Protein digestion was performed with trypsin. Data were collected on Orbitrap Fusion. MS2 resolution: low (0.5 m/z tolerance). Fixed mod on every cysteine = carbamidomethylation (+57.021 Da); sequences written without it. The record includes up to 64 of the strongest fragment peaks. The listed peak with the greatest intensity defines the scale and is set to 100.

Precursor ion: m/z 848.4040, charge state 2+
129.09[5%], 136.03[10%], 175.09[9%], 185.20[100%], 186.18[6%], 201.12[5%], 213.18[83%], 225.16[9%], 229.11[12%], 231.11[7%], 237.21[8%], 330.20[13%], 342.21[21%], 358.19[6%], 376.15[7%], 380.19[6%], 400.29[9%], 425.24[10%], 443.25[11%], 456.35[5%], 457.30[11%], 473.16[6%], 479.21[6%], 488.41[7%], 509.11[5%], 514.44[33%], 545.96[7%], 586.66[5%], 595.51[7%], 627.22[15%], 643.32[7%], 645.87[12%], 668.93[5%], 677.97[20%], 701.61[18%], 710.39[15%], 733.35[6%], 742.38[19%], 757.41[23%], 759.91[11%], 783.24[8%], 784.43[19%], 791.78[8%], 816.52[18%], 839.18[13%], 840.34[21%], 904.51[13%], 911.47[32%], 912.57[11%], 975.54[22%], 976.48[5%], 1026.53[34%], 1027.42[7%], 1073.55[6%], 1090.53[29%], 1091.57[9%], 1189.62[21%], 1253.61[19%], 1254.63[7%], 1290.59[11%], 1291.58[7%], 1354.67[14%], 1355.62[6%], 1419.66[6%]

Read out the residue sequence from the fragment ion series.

The precursor at m/z 848.4040, charge 2+, has a neutral mass of 1694.793 Da.

y ladder as read from the C-terminus, with water plus a proton (19.018) as the base:
y? 400.29: +381.27 = residues not identified by this step
y? 457.30: +57.01 = G
y? 514.44: +57.14 = G
y? 643.32: +128.88 = E
y? 757.41: +114.09 = N
y? 904.51: +147.10 = possibly F, or M(+15.99)
y? 975.54: +71.03 = A
y? 1090.53: +114.99 = D
y? 1253.61: +163.08 = Y
y? 1354.67: +101.06 = T
The last y ion falls 341.13 short of MH+, which corresponds to residues not identified by this step

b series, read from the N-terminus, beginning at a proton (1.007):
b2 213.18: +212.17 = tentatively D + P, or L/I + V, order unknown
b3 342.21: +129.03 = E
b4 443.25: +101.04 = T

What the steps support is [gap 212.17]ETYDA[gap 147.10]NEGG[gap 381.27]; they leave the rest open.

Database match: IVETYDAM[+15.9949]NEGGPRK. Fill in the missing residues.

IV accounts for the 212.17 gap (calc. 212.152).
M[+15.9949] accounts for the 147.10 gap (calc. 147.035).
PRK accounts for the 381.27 gap (calc. 381.249).
Peptide mass: 1694.793 Da (calculated).

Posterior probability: 99%
Ion assignments: 400.29 is y3; 457.30 is y4; 514.44 is y5; 643.32 is y6; 757.41 is y7; 904.51 is y8; 975.54 is y9; 488.41 is y9^2; 1090.53 is y10; 545.96 is y10^2; 1253.61 is y11; 1354.67 is y12; 677.97 is y12^2; 742.38 is y13^2; 213.18 is b2; 342.21 is b3; 443.25 is b4; 129.09 is y1-H2O; 1073.55 is y10-NH3; 668.93 is y12-H2O^2; 733.35 is y13-H2O^2; 425.24 is b4-H2O; 185.20 is a2; 911.47 is a8; 136.03 is immonium Y; 976.48 is y9+i; 1091.57 is y10+i; 1254.63 is y11+i; 1355.62 is y12+i